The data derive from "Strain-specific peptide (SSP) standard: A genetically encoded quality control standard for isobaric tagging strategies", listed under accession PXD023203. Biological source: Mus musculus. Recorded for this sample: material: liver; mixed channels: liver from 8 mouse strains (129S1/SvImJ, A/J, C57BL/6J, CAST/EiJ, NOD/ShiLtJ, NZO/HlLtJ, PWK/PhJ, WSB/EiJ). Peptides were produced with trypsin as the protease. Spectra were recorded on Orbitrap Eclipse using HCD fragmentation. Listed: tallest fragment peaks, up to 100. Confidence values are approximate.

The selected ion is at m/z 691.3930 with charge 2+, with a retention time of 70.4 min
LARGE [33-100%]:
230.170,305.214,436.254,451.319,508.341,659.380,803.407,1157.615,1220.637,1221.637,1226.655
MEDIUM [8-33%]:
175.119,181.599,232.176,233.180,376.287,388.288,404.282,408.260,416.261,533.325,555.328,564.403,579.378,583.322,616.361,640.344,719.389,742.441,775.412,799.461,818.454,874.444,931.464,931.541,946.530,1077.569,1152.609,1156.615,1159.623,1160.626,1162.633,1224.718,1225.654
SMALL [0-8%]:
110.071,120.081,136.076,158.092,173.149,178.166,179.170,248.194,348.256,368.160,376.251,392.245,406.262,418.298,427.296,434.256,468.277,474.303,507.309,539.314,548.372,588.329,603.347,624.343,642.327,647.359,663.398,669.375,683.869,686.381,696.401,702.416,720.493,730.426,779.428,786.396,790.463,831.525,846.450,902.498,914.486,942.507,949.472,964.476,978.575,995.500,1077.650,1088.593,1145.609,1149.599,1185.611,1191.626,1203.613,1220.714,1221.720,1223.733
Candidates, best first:
#1 (tmtpro)-MFGYAGK(tmtpro), probability 0.99
Formula: C52[13C]14H102N10[15N]4O15S; Precursor mass error: -0.5 ppm; Share of listed intensity explained: 35%; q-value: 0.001; From protein: Sterol carrier protein 2 (Scp2, P32020); Termini: one end was not made by the enzyme
Peaks accounted for: imm. F 120.081, imm. Y 136.076, cleaved tag 305.214, int(FGY) 368.160, a1 408.260, b1 436.254, y1 451.319, y2 508.341, a2 555.328, y3 579.378, b2 583.322, b3 640.344, y4 742.441, a4 775.412, y5 799.461, b4 803.407, a5 846.450, b5 874.444, b6 931.464, y6 946.530